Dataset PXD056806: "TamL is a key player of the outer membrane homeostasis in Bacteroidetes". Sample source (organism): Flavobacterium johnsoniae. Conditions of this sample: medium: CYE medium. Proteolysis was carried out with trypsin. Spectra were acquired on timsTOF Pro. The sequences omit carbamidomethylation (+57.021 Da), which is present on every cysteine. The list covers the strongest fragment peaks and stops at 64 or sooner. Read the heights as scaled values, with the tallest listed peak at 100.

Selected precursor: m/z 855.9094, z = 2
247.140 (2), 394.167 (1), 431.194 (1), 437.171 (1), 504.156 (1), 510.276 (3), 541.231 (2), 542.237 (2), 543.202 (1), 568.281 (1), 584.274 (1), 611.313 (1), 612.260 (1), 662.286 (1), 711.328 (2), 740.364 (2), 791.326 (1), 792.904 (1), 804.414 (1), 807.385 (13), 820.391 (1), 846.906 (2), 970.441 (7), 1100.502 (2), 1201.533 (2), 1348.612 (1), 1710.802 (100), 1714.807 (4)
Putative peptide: AKYFTEYPAGSGQ[Deamidated]YK (favoured)
Precursor neutral mass: 1709.804 Da
Fragment assignments:
| m/z | ion |
|---|---|
| 711.328 | y_7+ |
| 1100.502 | y_10+ |
| 1201.533 | y_11+ |
| 1348.612 | y_12+ |
| 820.391 | y_14++ |
| 510.276 | b_4+ |
| 611.313 | b_5+ |
| 740.364 | b_6+ |
| 542.237 | y_10-NH3++ |
| 846.906 | prec-H2O++ |
| 1710.802 | prec+ |